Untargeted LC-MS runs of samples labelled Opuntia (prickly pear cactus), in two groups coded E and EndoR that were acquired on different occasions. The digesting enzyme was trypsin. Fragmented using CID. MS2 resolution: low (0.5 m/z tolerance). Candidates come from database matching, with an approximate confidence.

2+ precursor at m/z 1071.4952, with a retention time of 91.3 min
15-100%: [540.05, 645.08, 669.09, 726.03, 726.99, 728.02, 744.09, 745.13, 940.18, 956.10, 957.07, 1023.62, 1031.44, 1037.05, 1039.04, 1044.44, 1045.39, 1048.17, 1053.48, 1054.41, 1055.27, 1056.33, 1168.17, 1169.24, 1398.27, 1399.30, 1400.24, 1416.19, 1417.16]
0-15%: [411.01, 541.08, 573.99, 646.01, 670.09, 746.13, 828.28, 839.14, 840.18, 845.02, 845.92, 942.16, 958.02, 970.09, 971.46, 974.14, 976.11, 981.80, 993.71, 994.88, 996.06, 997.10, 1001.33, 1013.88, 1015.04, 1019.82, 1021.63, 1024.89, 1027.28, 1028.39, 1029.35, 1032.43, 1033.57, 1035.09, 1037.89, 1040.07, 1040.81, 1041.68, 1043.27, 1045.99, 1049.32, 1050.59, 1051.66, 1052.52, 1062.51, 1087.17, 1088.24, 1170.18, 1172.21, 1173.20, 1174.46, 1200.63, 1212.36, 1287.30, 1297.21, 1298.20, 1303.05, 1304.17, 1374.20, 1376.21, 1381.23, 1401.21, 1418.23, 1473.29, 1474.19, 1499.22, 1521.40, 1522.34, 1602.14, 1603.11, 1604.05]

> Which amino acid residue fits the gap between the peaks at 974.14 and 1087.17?
Spacing 113.03 -> leucine or isoleucine (L/I), residue mass 113.08.

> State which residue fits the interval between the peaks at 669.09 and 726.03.
The step is 56.94; glycine (G) has residue mass 57.02 and matches it.

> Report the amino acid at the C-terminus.
It is lysine (K).

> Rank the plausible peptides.
1) [Gln->pyro-Glu]-QAFDEAVTELDTLGEETYK (confidence 0.99)

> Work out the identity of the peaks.
411.01 (y3), 540.05 (y4), 541.08 (y4+i), 573.99 (b5), 645.08 (b6), 646.01 (b6+i), 669.09 (y5), 670.09 (y5+i), 726.03 (y6), 726.99 (y6+i), 744.09 (b7), 745.13 (b7+i), 828.28 (b8-NH3), 839.14 (y7), 840.18 (y7+i), 845.02 (b8), 940.18 (y8), 956.10 (b9-H2O), 957.07 (b9-H2O+i), 974.14 (b9), 1055.27 (y9), 1056.33 (y9+i), 1062.51 (prec-H2O^2), 1087.17 (b10), 1088.24 (b10+i), 1168.17 (y10), 1169.24 (y10+i), 1297.21 (y11), 1298.20 (y11+i), 1398.27 (y12), 1399.30 (y12+i), 1473.29 (b14)

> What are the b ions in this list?
b5, b6, b7, b8, b9, b10 and b14.